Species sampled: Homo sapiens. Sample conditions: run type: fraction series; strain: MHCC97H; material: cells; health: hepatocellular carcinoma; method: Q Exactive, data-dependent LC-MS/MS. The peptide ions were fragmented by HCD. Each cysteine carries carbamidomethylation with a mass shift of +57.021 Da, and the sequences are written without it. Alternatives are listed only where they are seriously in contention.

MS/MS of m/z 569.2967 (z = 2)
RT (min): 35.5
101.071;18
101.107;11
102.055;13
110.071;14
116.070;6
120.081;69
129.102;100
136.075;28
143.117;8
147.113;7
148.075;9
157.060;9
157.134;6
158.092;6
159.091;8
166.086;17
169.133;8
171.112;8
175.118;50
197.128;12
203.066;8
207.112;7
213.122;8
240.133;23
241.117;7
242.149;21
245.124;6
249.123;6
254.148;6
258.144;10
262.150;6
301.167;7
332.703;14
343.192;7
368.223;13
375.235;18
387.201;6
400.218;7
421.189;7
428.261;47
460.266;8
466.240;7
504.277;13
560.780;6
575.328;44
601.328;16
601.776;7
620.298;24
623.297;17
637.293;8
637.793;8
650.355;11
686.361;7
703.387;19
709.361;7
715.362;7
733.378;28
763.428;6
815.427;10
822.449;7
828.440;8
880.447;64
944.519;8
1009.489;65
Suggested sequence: KEFICWVR 99%
Molecular formula: C53H80N14O12S
Theoretical neutral mass: 1136.5801 Da
Precursor mass error: -1.1 ppm
Backbone bonds with an ion: 6 of 7
Taxon: Homo sapiens
Marked peaks: a_1 101.107, imm E 102.055, imm F 120.081, y_1-17 158.092, imm W 159.091, y_1 175.118, b_2-18 240.133, b_2-17 241.117, b_2 258.144, b_3-18 387.201, internal FIC 421.189, y_3 460.266, parent-17(2+) 560.780, y_4 620.298, y_5 733.378, y_6 880.447, y_7 1009.489